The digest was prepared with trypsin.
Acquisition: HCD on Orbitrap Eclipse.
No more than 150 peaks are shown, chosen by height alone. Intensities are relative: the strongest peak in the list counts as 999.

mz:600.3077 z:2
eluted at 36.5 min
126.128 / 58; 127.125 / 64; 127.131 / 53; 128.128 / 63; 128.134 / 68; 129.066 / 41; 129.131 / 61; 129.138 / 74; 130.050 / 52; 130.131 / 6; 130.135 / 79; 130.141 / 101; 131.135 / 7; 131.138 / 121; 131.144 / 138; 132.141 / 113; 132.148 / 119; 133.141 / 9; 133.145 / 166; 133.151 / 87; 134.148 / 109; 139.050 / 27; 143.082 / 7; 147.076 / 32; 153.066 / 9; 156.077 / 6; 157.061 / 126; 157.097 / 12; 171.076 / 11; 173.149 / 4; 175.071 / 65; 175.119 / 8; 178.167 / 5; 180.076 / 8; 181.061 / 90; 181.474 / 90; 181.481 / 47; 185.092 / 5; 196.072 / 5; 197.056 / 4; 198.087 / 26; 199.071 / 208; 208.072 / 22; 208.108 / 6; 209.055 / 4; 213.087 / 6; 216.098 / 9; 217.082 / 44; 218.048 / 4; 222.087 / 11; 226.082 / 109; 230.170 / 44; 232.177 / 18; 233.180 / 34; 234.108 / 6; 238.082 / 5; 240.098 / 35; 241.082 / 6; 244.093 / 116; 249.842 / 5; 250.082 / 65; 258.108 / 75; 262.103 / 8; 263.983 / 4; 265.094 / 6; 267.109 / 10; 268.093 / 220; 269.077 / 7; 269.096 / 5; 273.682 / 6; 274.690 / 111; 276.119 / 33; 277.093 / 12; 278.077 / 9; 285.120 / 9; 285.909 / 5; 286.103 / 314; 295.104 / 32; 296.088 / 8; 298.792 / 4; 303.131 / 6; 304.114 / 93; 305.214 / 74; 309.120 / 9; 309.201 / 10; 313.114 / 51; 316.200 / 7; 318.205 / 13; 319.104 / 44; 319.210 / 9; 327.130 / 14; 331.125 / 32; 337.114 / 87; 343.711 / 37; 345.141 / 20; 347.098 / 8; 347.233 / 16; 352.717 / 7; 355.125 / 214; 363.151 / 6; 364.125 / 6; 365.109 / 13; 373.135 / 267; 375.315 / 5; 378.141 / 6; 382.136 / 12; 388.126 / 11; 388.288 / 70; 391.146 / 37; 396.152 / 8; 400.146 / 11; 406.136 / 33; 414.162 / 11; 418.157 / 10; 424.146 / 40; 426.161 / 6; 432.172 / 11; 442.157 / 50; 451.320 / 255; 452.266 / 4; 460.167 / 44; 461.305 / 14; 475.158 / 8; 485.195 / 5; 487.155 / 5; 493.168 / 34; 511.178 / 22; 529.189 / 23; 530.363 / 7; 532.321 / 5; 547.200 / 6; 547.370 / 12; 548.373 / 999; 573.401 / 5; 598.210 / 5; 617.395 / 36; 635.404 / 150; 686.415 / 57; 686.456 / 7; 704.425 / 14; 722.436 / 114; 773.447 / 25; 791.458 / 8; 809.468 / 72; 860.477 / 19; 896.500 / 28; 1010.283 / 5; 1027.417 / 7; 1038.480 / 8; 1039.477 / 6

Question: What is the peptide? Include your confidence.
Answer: [Acetyl]-SSSSSSSPK[TMTpro]
Est. probability: 0.99

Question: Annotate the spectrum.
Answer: y2 548.373, b3-H2O 286.103, b4-H2O 373.135, y1 451.320, b2-H2O 199.071, tag reporter 133.145, y3 635.404, tag reporter 131.144, SS-H2O internal 157.061, tag reporter 131.138, tag reporter 132.148, SSS-H2O internal 244.093, y4 722.436, tag reporter 132.141, tag reporter 134.148, tag reporter 130.141, b3 304.114, tag reporter 133.151, tag reporter 130.135, tag reporter 129.138, intact tag 305.214, y5 809.468, tag reporter 128.134, SS internal 175.071, tag reporter 127.125, tag reporter 128.128, tag reporter 129.131, tag reporter 126.128, tag reporter 127.131, b2 217.082, b5-H2O 460.167, b4 391.146, y3-H2O 617.395, a3 276.119, SS-CO internal 147.076, y6 896.500, y4-H2O 704.425, SP-CO internal 157.097, tag reporter 133.141, y5-H2O 791.458, SSS internal 262.103, tag reporter 131.135, y2-H2O 530.363, y4-H2O 2+ 352.717, b6-H2O 547.200, a4 363.151, tag reporter 130.131, SP internal 185.092

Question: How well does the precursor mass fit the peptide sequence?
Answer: Since the calculated m/z is 600.3074, the error works out to +0.5 ppm.

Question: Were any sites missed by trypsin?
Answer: No missed cleavages.

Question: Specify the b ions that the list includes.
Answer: b2, b3 and b4.

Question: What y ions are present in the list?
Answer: y1, y2, y3, y4, y5 and y6.